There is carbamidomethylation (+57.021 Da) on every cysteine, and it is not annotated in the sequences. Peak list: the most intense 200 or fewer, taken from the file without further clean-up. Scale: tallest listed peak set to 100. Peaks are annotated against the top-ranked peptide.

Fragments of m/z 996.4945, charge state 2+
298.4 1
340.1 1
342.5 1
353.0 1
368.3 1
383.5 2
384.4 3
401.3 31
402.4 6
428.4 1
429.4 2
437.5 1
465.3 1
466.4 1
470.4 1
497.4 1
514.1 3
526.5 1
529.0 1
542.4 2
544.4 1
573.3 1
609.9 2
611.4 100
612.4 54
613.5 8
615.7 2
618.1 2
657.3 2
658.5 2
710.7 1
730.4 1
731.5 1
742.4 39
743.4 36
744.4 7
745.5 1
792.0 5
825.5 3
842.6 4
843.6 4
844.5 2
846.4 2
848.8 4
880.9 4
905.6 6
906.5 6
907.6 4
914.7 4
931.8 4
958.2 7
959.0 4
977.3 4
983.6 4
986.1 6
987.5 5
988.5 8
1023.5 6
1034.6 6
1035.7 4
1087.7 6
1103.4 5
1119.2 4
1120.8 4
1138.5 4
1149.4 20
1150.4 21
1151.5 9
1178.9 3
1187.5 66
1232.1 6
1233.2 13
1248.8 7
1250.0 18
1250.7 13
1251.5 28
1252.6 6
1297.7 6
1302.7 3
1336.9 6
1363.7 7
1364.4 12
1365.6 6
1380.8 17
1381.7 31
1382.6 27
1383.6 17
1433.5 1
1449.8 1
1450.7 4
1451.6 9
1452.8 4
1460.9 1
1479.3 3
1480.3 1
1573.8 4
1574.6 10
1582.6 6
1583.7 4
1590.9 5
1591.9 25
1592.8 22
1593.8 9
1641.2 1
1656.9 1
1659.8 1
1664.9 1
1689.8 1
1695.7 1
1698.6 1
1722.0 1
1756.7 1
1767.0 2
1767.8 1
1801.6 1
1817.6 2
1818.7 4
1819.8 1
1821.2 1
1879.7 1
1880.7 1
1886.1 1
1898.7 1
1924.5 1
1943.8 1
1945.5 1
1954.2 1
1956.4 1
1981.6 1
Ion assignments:
401.3 → y3 +PER
611.4 → y5 +PL
742.4 → y6 +M
905.6 → y7 +Y
1034.6 → y8 +E
1149.4 → y9 +D
1248.8 → y10 +V
542.4 → b5
657.3 → b6 +D
843.6 → b8 +SV
1087.7 → b10 +DE
1250.7 → b11 +Y
1381.7 → b12 +M
1591.9 → b14 +PL
384.4 → y3-NH3
825.5 → b8-H2O
1363.7 → b12-H2O
1573.8 → b14-H2O
987.5 → prec-H2O++
988.5 → prec-NH3++
402.4 → y3 isotope
844.5 → b8 isotope
1035.7 → y8 isotope
1382.6 → b12 isotope
1592.8 → b14 isotope
Proposed peptides:
* ILALMDSVDEYMPLPER (99%)
Calculated monoisotopic mass: 1990.9744 Da
Mass error: +0.0 ppm
Precursor neutral mass: 1990.974 Da

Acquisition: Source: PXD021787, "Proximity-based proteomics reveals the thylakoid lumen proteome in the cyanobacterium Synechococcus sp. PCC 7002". The study's record names Synechococcus sp. and Picosynechococcus sp. PCC 7002. Recorded for this sample: strain: PCC 7002; material: cells; medium: A+ medium, 37 °C, continuous light; treatment: biotin-phenol 2.5 mM 30 min then H2O2 10 mM 1 min (APEX2 labelling); extract: streptavidin enrichment of biotinylated proteins, on-bead trypsin digest. The digest was prepared with trypsin. Recorded on Q Exactive HF-X. Fragments were measured at unit resolution, so match them within 0.5 m/z.